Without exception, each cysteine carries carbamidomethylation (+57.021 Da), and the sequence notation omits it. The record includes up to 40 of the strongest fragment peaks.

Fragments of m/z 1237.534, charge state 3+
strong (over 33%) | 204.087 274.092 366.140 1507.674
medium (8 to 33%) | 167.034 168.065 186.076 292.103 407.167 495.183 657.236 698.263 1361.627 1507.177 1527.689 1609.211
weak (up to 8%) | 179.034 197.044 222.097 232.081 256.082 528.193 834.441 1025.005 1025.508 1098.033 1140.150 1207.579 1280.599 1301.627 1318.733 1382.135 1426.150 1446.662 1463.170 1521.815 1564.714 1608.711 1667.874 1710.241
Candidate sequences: unassigned

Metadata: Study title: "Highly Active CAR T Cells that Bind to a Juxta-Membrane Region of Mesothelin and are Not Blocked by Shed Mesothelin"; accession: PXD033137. Biological source: Homo sapiens. Sample details: material: ascites fluid; extract: anti-mesothelin immunoaffinity purified shed mesothelin, trypsin digest; fraction: fraction 3. The digest was prepared with trypsin. Source instrument: Orbitrap Fusion.